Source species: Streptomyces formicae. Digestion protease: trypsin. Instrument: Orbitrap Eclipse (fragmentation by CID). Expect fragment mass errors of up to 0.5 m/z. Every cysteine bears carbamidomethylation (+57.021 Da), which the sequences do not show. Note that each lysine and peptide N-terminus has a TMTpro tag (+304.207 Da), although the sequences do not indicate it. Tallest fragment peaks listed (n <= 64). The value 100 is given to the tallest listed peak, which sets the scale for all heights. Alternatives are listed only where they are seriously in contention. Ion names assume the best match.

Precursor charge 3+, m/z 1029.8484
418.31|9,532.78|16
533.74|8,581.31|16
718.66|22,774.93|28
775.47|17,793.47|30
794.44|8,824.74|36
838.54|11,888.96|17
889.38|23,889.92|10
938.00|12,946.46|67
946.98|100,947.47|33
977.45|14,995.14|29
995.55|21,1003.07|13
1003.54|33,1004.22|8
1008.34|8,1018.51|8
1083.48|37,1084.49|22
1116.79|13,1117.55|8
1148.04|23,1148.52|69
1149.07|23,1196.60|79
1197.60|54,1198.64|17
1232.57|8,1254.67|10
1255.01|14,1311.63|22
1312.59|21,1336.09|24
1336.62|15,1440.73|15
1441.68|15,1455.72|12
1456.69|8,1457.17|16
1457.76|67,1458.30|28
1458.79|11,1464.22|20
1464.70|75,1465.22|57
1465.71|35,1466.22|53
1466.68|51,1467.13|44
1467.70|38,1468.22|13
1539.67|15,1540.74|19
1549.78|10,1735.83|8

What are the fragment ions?
* 418.31 = b1
* 532.78 = b6^2
* 581.31 = b2
* 718.66 = b9^2
* 774.93 = b10^2
* 793.47 = b4
* 794.44 = b4 isotope
* 824.74 = b11^2
* 838.54 = y7
* 889.38 = b12^2
* 946.98 = b13^2
* 1003.07 = b14^2
* 1083.48 = y10
* 1084.49 = y10 isotope
* 1116.79 = b17-H2O^2
* 1148.52 = y20^2
* 1196.60 = y11
* 1197.60 = y11 isotope
* 1232.57 = b8-NH3
* 1311.63 = y12
* 1312.59 = y12 isotope
* 1336.09 = y23^2
* 1440.73 = y13
* 1441.68 = y13 isotope
* 1457.17 = b23^2
* 1539.67 = y14

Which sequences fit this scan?
IYPDRDGQWIVEDLGSTNGTYLDR (99%)

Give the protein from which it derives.
FHA domain-containing protein (KY5_4102c, A0A291QBE0), residues 122 to 145; it is shared, with other genes numbering 1.

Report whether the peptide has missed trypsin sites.
1 missed: after R5.

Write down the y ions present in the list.
y7, y10, y11, y12, y13, y14, y20 and y23.